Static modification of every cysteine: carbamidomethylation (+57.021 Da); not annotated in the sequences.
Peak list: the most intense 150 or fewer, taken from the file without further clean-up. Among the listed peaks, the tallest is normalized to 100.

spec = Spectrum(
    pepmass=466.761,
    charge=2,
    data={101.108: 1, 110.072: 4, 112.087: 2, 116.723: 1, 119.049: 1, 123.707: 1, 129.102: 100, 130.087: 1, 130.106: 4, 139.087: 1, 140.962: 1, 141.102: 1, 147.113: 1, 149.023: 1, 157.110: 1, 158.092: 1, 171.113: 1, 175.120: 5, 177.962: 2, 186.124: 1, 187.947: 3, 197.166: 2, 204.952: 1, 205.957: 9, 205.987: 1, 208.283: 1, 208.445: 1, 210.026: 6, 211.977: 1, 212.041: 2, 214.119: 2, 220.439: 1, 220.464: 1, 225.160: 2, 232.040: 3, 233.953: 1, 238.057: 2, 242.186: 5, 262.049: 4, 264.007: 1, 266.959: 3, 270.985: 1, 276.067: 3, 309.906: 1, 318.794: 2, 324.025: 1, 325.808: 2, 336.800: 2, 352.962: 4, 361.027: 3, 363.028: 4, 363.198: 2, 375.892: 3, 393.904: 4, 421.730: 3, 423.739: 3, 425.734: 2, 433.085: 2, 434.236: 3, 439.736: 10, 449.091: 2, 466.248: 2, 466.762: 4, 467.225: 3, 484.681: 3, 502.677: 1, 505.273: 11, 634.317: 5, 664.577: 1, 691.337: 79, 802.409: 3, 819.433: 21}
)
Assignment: LKGEAASTR
Confidence: secure, 99%
Modifications: none | Calculated monoisotopic mass: 931.5087 Da | Bond coverage: 7 of 8 | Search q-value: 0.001 | Measured neutral mass: 931.507 Da
Marked peaks: {"691.337": "y7", "819.433": "y8", "505.273": "y5", "242.186": "b2", "175.120": "y1", "634.317": "y6", "466.762": "precursor++", "802.409": "y8-NH3", "434.236": "y4", "363.198": "y3", "225.160": "b2-NH3", "112.087": "Imm-R-NH3", "158.092": "y1-NH3", "186.124": "internal KG", "101.108": "Imm-K", "157.110": "y1-H2O"}

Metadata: Protease for the digest: trypsin. The instrument was Orbitrap Fusion. Fragment m/z values are singly charged equivalents where a charge could be assigned, and as recorded otherwise.